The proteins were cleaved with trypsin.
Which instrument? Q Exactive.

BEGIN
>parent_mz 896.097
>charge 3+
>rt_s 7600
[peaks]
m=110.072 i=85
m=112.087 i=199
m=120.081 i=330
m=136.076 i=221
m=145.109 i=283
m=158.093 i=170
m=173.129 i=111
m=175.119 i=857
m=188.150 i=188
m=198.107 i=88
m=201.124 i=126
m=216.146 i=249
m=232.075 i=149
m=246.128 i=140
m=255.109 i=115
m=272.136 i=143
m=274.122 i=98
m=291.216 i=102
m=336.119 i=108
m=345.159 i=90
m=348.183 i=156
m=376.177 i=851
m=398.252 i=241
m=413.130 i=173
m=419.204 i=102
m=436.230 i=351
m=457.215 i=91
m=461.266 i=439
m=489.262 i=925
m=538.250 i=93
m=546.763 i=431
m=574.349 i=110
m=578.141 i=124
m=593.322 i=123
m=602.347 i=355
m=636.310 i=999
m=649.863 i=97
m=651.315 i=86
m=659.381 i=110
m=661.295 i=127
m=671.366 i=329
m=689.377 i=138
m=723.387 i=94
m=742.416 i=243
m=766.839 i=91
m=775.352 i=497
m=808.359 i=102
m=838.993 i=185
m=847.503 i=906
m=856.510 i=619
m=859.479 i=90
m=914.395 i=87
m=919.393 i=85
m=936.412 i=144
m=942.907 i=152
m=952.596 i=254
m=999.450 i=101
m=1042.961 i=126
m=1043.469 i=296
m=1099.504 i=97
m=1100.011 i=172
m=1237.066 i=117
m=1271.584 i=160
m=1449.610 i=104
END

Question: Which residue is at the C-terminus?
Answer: R = arginine.

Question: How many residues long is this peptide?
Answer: 22 residues long.

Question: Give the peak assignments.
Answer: 636.310 y_5+, 489.262 b_3+, 175.119 y_1+, 376.177 b_2+, 775.352 y_13++, 461.266 a_3+, 546.763 y_9++, 602.347 b_4+, 436.230 y_3+, 120.081 F immonium, 671.366 b_5-H2O+, 1043.469 y_18++ iso1, 145.109 cleaved tag, 216.146 b_1+, 136.076 Y immonium, 112.087 R-NH3 immonium, 188.150 a_1+, 1100.011 y_19++ iso1, 158.093 y_1-NH3+, 348.183 a_2+, 942.907 y_16++, 936.412 y_8+, 272.136 y_2-NH3+, 246.128 C(+57.02)L-CO internal, 689.377 b_5+, 661.295 y_11++, 201.124 IS internal, 1042.961 y_18++, 173.129 IS-CO internal, 574.349 a_4+, 336.119 GYD internal, 808.359 y_7+, 419.204 y_3-NH3+, 999.450 y_17++, 274.122 C(+57.02)L internal, 1099.504 y_19++, 538.250 y_9-NH3++, 457.215 DRQG internal, 766.839 y_13-NH3++, 859.479 b_7+, 914.395 y_15++, 919.393 y_8-NH3+

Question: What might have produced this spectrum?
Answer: (+144.10)-AC(+57.02)LISLGYDVENDRQGDAEFNR - secure

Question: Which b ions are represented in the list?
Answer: b1, b2, b3, b4, b5 and b7.

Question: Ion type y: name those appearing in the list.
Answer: y1, y3, y5, y7, y8, y9, y11, y13, y15, y16, y17, y18 and y19.